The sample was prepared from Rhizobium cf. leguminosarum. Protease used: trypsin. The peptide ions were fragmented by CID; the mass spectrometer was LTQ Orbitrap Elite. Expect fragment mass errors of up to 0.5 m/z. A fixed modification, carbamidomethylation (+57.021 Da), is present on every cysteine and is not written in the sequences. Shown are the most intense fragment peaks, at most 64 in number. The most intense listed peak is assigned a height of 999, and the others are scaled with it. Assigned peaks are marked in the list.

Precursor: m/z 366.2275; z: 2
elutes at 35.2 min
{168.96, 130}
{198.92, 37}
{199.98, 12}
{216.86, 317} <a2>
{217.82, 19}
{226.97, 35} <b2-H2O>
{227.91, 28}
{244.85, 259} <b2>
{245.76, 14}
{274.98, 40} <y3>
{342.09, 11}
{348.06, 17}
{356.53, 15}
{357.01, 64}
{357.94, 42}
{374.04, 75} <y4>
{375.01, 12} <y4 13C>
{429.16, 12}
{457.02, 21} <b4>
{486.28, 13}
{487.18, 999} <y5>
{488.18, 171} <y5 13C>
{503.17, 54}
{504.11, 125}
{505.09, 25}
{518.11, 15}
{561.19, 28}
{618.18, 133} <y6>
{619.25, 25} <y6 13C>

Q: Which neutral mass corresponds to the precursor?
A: The calculation (m/z − 1.00728) × 2 returns 730.440 Da.

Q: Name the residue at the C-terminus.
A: K, that is, lysine.

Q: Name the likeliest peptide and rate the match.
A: LMLVGAK (99%)